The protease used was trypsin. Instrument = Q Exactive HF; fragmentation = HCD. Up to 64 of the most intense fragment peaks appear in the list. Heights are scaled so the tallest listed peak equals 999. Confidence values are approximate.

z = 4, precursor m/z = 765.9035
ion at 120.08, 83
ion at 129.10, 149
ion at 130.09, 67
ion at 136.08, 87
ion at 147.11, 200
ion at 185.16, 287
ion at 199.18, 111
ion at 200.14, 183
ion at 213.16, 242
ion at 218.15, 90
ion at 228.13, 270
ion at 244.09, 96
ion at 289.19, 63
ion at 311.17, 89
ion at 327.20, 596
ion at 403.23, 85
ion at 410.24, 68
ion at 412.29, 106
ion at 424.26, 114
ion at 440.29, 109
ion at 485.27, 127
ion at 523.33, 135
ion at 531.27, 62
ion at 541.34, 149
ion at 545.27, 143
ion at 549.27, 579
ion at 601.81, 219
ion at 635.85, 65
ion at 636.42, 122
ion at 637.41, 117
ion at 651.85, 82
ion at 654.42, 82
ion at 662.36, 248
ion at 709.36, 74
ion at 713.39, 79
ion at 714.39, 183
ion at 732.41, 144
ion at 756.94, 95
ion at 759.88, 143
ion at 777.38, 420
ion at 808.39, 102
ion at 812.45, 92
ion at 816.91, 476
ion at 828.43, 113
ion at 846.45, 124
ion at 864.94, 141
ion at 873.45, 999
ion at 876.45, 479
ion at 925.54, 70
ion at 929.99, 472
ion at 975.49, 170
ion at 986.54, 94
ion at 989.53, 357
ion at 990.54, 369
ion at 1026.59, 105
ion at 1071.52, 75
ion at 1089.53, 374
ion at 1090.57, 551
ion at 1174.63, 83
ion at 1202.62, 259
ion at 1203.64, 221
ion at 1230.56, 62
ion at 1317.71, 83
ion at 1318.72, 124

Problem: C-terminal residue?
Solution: K, that is, lysine.

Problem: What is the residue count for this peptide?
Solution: Residue count: 27.

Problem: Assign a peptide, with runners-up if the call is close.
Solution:
1) EAVRYINENLIINTDELGRDCLINAAK	confident

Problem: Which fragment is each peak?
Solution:
129.10  y1-H2O
130.09  y1-NH3
136.08  immonium Y
147.11  y1
200.14  y2-H2O
218.15  y2
228.13  int(IN)
244.09  int(NE)
289.19  y3
403.23  y4
545.27  b9^2
601.81  b10^2
651.85  y12^2
709.36  y13^2
714.39  b6-H2O
732.41  b6
759.88  y14^2
808.39  y15-NH3^2
816.91  y15^2
828.43  b7-H2O
846.45  b7
864.94  y16-NH3^2
873.45  y16^2
929.99  y17^2
975.49  b8
986.54  y18^2
1071.52  b9-H2O
1089.53  b9
1174.63  a10
1202.62  b10

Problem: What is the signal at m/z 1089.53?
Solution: m/z 1089.53 = b9; the first 9 residues (EAVRYINEN), charge 1+.

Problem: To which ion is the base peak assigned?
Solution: Ion: y16^2. m/z: 873.45. Corresponds to the last 16 residues (INTDELGRDCLINAAK), charge 2+.

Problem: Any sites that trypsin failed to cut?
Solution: It contains 2, located after R4 and R19.